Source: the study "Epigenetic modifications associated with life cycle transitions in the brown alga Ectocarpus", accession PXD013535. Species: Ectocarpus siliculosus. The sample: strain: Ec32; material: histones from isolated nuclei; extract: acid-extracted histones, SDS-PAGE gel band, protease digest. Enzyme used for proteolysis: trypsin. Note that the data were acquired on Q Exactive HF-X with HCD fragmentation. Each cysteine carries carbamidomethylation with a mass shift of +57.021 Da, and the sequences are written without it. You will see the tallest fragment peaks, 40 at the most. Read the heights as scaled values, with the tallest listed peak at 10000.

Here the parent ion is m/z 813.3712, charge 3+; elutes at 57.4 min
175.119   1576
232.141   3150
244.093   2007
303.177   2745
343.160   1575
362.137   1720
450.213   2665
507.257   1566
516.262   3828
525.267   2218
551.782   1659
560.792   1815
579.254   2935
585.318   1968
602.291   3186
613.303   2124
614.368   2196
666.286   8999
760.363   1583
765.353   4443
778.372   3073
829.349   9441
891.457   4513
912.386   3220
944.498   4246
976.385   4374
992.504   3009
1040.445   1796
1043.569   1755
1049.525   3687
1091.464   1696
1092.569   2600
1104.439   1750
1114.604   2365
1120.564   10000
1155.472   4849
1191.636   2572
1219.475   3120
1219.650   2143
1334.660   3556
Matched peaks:
- b10, 1120.564
- y7, 829.349
- y6, 666.286
- y10-CH4SO, 1155.472
- b7, 891.457
- y7-CH4SO, 765.353
- y8, 976.385
- b9-H2O²⁺, 516.262
- b9, 1049.525
- b12, 1334.660
- y8-CH4SO, 912.386
- y6-CH4SO, 602.291
- y2, 232.141
- y10, 1219.475
- b6, 778.372
- b8, 992.504
- y5, 579.254
- y3, 303.177
- y4, 450.213
- a10, 1092.569
- b9²⁺, 525.267
- internal DQ, 244.093
- y9-CH4SO, 1040.445
- y9, 1104.439
- b10-H2O²⁺, 551.782
- b6-H2O, 760.363
- y1, 175.119
- internal VDQ, 343.160
Top candidate: EYRDLTLTGAVDQM[+15.9949]YSEM[+15.9949]AGR
Conf.: 0.99
Molecular formula: C101H160N28O38S2 | Theoretical neutral mass: 2437.0890 Da | Mass error: +1.1 ppm | Explained intensity: 80% | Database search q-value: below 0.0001 | Protein: Ribosomal protein L18 (Esi_0321_0011, D8LL36) | Protein positions: 154-174 | Protein's organism: Ectocarpus siliculosus | Order taken from the database: E1-T6